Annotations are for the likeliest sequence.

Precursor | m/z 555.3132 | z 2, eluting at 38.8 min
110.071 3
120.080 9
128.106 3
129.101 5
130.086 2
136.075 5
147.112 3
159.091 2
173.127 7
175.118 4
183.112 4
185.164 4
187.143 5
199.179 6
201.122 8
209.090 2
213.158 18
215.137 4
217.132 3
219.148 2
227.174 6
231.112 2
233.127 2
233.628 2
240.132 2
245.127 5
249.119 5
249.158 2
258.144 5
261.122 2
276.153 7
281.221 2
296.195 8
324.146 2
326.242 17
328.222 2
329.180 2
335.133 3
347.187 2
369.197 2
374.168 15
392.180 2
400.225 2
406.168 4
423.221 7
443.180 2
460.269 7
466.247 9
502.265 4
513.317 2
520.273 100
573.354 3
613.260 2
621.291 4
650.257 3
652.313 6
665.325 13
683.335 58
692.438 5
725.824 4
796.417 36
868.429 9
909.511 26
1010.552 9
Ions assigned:
y1: 147.112
y2: 276.153
y3: 423.221
y4: 520.273
y5: 683.335
y6: 796.417
y8: 1010.552
b2: 201.122
y1-H2O: 129.101
y1-NH3: 130.086
y2-H2O: 258.144
y4-H2O: 502.265
y5-H2O: 665.325
b2-H2O: 183.112
b3-H2O: 296.195
a2: 173.127
internal TI-CO: 187.143
internal IL-CO: 199.179
internal TI: 215.137
internal PF-CO: 217.132
internal IL: 227.174
internal YP-CO: 233.127
internal PF: 245.127
internal YP: 261.122
internal TIL: 328.222
internal PFE: 374.168
immonium F: 120.080
immonium Y: 136.075
Proposed peptide: VTILYPFEK (0.99)
Modified residues: none
Molecular formula: C55H84N10O14
Error: -4.5 ppm
Share of listed intensity explained: 67%
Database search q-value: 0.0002
Observed mass: 1108.612 Da

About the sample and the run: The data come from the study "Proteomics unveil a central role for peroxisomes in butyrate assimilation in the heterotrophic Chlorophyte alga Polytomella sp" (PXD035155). Taxon: Polytomella sp. SAG 198.80. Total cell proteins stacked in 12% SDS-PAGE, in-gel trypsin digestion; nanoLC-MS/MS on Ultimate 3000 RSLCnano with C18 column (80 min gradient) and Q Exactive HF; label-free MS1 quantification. Conditions of this sample: strain: SAG 198.80; material: cells; medium: HAP medium with acetate (1 gC/L); time: exponential growth phase. Protein cleavage by trypsin. Acquisition instrument: Q Exactive HF.